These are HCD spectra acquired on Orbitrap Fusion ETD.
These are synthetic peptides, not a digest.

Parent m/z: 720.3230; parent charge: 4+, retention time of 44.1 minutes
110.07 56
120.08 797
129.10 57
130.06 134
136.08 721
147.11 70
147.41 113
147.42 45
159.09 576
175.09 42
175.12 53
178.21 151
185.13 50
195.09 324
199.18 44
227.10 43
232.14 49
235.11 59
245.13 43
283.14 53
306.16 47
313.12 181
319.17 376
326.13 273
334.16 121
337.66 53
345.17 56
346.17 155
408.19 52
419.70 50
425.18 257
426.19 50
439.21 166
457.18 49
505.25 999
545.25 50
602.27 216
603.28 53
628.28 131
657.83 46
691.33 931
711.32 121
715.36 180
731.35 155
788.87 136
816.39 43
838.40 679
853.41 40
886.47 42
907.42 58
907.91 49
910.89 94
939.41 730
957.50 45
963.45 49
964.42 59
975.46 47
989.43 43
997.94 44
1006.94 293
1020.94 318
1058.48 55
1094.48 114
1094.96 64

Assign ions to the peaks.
{"y4": 505.25, "y5": 691.33, "imm. F": 120.08, "b17++": 939.41, "imm. Y": 136.08, "y6": 838.40, "imm. W": 159.09, "y3": 319.17, "b2": 195.09, "b18++": 1020.94, "b3": 326.13, "b5": 602.27, "b6": 715.36, "b4": 439.21, "b13++": 731.35, "y5++": 346.17, "b14++": 788.87, "int(FW)": 334.16, "b19++": 1094.48, "imm. H": 110.07, "y8": 1058.48, "y5-NH3++": 337.66, "y1": 175.12, "b5 isotope": 603.28, "int(MLY)": 408.19, "int(HMLY)": 545.25, "y6++": 419.70, "y2": 232.14, "int(FW-CO)": 306.16, "b12++": 657.83, "int(ML)": 245.13}

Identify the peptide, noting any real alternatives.
GHMLYLTGDRGIM(ox)DEDGYFWWSGR - 99%

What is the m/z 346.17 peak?
The ion y5++ gives the peak at m/z 346.17; it corresponds to the last 5 residues (WWSGR), charge 2+.

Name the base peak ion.
m/z 505.25: y4, the last 4 residues (WSGR), charge 1+.

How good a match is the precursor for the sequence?
Taking 720.3233 as the calculated m/z, the error equals -0.4 ppm.